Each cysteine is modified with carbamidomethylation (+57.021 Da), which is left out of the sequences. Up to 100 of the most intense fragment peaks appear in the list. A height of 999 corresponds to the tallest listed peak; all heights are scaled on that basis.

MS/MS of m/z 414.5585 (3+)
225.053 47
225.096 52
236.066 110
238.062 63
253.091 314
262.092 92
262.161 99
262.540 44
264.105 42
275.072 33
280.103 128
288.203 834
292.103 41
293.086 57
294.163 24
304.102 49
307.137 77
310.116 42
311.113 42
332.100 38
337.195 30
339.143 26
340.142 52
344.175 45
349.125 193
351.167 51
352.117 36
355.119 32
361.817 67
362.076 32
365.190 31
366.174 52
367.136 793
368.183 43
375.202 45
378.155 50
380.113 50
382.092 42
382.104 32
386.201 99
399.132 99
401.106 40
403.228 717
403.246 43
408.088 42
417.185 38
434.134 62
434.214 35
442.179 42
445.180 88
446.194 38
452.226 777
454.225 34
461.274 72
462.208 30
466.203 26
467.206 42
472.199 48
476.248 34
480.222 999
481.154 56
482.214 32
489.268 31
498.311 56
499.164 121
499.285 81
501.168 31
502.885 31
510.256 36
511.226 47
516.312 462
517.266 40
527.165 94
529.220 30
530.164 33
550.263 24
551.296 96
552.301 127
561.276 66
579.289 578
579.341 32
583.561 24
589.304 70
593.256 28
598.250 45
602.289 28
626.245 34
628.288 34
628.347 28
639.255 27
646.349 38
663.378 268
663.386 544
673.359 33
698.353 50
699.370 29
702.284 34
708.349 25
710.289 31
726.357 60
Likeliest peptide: DHGGLVFIDLR
Probability: 99%
Modified residues: none; Formula: C56H88N16O16; Calculated mass: 1240.6564 Da; Precursor mass error: -2.2 ppm; Share of listed intensity explained: 64%; Protein: Aspartate--tRNA(Asp/Asn) ligase (aspS, Q9A734); Protein positions: 32-42; Organism: Caulobacter vibrioides; Measured neutral mass: 1240.654 Da
Ion assignments: a2 (225.096); b2 (253.091); y2 (288.203); b3-H2O (292.103); b3 (310.116); a4 (339.143); b4-H2O (349.125); b4 (367.136); y3-NH3 (386.201); y3 (403.228); a5 (452.226); b5-H2O (462.208); b5 (480.222); int. FIDL (489.268); y4-H2O (498.311); y4-NH3 (499.285); y4 (516.312); a6 (551.296); b6-H2O (561.276); b6 (579.289); y5-NH3 (646.349); y5 (663.386); b7-H2O (708.349); b7 (726.357)

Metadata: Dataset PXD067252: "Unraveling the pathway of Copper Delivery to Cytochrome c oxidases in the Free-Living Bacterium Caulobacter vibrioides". The sample was prepared from Caulobacter vibrioides NA1000. Recorded for this sample: strain: NA1000; material: whole cells. Cleaved with trypsin. The measurements were made on timsTOF Pro.